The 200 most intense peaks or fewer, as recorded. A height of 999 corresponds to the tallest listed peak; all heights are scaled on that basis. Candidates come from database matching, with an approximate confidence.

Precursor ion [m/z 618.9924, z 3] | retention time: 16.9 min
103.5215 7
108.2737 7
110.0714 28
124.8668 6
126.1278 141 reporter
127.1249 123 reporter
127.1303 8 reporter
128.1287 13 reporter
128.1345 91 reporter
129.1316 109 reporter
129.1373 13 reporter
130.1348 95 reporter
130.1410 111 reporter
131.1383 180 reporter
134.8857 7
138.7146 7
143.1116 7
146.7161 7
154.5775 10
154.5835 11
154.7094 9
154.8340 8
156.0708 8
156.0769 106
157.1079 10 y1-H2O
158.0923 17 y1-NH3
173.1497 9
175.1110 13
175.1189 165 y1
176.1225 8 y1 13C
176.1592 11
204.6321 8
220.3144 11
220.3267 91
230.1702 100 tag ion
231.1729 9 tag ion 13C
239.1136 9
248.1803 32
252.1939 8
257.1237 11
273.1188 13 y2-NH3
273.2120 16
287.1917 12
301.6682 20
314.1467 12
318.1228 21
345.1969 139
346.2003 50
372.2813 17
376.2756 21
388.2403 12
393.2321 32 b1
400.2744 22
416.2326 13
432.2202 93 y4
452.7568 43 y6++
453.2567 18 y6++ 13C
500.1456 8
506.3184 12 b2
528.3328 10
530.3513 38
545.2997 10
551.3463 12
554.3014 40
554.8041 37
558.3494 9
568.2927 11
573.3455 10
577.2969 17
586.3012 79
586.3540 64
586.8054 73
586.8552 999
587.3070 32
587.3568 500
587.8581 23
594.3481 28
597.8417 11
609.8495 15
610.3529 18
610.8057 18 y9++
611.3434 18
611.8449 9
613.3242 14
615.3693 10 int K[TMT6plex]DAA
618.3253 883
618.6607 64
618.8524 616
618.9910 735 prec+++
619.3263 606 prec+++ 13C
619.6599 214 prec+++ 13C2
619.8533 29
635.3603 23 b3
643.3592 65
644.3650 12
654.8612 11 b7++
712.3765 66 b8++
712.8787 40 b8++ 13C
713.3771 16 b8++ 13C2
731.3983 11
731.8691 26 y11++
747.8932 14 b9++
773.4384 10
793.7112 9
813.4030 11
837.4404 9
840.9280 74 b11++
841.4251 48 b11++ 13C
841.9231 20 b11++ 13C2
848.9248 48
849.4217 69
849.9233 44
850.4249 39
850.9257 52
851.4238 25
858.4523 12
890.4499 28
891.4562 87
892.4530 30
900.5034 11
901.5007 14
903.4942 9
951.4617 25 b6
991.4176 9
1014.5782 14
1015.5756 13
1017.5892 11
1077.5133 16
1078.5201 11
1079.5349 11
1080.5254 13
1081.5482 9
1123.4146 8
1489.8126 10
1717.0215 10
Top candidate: [TMT6plex]-YIESNDK[TMT6plex]DAADR, probability 99%
PTMs: a TMT 6/10/11-plex tag on the N-terminus and a TMT 6/10/11-plex tag on K7; Molecular formula: C73[13C]8H129N19[15N]2O28; Intensity explained: 39%; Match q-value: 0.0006; Precursor neutral mass: 1853.955 Da

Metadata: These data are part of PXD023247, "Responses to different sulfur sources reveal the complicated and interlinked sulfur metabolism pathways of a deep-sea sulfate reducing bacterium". The sample derives from Oceanidesulfovibrio marinus. Conditions of this sample: run type: fraction series; strain: CS1; material: cells. Digestion was done with trypsin. Acquisition details: instrument Q Exactive Plus, fragmentation HCD.